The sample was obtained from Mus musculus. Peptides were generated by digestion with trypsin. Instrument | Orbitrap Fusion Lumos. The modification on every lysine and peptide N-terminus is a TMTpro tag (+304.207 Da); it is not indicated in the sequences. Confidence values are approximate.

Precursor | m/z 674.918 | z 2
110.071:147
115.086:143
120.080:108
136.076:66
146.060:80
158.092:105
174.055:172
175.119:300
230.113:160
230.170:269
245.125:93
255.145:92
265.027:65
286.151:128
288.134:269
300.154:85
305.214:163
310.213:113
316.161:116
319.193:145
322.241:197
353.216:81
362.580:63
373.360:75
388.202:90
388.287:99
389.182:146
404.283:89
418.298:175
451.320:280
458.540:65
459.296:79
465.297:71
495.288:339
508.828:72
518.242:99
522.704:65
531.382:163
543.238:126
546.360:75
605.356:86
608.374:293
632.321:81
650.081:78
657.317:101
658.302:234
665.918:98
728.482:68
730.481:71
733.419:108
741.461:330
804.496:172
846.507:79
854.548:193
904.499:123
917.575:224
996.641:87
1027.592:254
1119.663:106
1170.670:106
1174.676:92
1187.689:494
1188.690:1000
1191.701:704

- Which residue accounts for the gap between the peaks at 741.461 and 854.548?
  The two peaks differ by 113.087; this matches leucine or isoleucine (L/I), residue mass 113.084.

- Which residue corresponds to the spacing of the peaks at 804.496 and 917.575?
  The gap amounts to 113.079; the matching residue is leucine or isoleucine (L/I) at residue mass 113.084.

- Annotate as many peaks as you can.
  y1+ +R: 175.119
y7+: 741.461
y8+ +L: 854.548
b1+ +W[+3.9949]: 495.288
b2+ +L: 608.374
b4+ +PV: 804.496
b5+ +L: 917.575
y1-NH3+: 158.092
y2-NH3+: 245.125
y3-NH3+: 316.161
prec-H2O++: 665.918
int(LPV): 310.213
cleaved tag: 305.214

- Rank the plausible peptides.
  W[+3.9949]LPVLVASR
Estimated probability: 90%
Could also be: none in contention

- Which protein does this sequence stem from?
  Equilibrative nucleoside transporter 1 (Slc29a1, Q9JIM1), residues 360 to 368.

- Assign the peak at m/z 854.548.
  m/z 854.548 corresponds to y8+, i.e. the last 8 residues (LPVLVASR), charge 1+.

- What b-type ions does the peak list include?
  b1, b2, b4 and b5.

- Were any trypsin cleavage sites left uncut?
  There are none.